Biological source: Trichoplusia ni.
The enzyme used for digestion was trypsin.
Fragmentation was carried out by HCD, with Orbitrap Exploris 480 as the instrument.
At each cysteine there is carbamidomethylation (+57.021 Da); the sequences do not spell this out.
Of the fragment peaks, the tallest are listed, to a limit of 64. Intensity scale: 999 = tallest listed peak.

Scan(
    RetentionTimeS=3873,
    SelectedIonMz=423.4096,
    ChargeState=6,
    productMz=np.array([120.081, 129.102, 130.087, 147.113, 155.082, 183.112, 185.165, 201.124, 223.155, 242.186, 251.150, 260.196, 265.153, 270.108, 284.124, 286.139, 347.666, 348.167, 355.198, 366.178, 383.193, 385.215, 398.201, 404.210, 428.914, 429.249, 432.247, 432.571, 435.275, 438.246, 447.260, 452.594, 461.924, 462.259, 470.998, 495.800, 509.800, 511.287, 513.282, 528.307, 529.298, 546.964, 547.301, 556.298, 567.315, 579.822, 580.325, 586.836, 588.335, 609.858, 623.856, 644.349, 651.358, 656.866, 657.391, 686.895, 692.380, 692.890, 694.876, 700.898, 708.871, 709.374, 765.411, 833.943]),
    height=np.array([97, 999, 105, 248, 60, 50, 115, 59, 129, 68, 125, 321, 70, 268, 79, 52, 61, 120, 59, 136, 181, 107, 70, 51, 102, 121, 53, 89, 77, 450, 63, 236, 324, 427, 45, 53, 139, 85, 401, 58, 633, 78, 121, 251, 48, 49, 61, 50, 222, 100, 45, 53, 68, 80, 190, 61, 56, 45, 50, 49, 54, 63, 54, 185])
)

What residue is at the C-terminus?
Lysine, i.e. K.

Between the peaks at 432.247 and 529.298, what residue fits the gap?
Gap of 97.051 observed, consistent with residue mass 97.053 for proline (P).

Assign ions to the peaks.
147.113 [y(1) +K]; 260.196 [y(2) +L]; 432.247 [y(4) +GD]; 529.298 [y(5) +P]; 265.153 [y(5)^2+]; 657.391 [y(6) +K]; 435.275 [y(8)^2+ +VI]; 528.307 [y(10)^2+ +GE]; 251.150 [b(2) +HL]; 366.178 [b(3) +D]; 347.666 [b(6)^2+ +GRD]; 404.210 [b(7)^2+ +L]; 588.335 [b(10)^2+ +LVR]; 656.866 [b(11)^2+ +H]; 438.246 [b(11)^3+]; 692.380 [b(12)^2+ +A]; 461.924 [b(12)^3+]; 513.282 [b(14)^3+ +PG]; 833.943 [b(15)^2+ +E]; 556.298 [b(15)^3+]; 129.102 [y(1)-H2O]; 130.087 [y(1)-NH3]; 242.186 [y(2)-H2O]; 511.287 [y(5)-H2O]; 348.167 [b(3)-H2O]; 579.822 [b(10)-NH3^2+]; 223.155 [a(2)]; 155.082 [internal-PG]; 270.108 [internal-PGD]; 284.124 [internal-PGE]; 286.139 [internal-LDG]; 383.193 [internal-PGEV]; 398.201 [internal-KPGD]; 462.259 [internal-RHAP]; 580.325 [b(10)-NH3^2+ isotope]

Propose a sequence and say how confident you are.
HLDGRDLLVRHAPGEVIKPGDLK, probability 0.99

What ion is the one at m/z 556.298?
m/z 556.298 is due to b(15)^3+, that is, the first 15 residues (HLDGRDLLVRHAPGE), charge 3+.

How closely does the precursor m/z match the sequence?
Theoretical m/z = 423.4086, thus error = +2.3 ppm.

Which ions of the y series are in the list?
y1, y2, y4, y5, y6, y8 and y10.